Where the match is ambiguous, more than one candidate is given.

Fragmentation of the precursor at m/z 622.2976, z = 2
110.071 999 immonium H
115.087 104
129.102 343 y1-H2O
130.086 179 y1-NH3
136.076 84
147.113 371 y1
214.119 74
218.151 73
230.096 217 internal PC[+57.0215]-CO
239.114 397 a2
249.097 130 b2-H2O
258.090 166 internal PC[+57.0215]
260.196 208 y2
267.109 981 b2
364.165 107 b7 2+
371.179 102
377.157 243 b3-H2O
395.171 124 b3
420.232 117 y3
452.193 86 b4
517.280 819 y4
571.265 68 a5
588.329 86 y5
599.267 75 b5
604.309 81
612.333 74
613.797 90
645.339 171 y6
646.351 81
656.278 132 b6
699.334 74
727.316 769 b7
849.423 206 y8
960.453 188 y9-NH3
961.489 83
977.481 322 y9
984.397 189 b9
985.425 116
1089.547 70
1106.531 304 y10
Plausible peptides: {"HEQGFGAPC[+57.0215]LK": 0.99}
Molecular formula: C54H82N16O16S
Calculated monoisotopic mass: 1242.5815 Da
Precursor mass error: -0.7 ppm
Cleavages seen: 10 of 10
Source protein: Testin (TES, Q9UGI8)
Organism: Homo sapiens
Observed mass: 1242.581 Da

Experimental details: Sampled organism(s): Homo sapiens. The technique used to fragment the peptides was HCD.